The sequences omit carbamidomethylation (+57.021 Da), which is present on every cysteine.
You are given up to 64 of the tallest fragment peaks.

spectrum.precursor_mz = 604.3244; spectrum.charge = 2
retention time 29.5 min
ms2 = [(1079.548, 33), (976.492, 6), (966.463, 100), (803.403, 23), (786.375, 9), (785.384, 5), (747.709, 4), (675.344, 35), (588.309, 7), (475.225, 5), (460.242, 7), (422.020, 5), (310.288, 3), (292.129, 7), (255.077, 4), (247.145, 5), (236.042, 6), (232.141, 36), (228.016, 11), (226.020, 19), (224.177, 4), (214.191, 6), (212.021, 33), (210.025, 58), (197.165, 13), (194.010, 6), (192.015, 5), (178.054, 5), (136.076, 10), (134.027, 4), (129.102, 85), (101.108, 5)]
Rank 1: KIYQSIQDGR
Estimated probability: 99%
Modified residues: none | Precursor mass error: -1.2 ppm | Intensity explained: 51% | Bonds covered: 7 of 9 | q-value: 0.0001 | Neutral mass: 1206.634 Da | Residues whose order the peaks leave open: Q7-D8, G9-R10
Peak labels:
y2	232.141
y4	475.225
y5	588.309
y6	675.344
y7	803.403
y8	966.463
y9	1079.548
y7-H2O	785.384
y7-NH3	786.375
b2-H2O	224.177
a1	101.108
a2	214.191
internal YQ	292.129
imm(Y)	136.076

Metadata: enzyme=trypsin. Data were collected with HCD fragmentation on Q Exactive.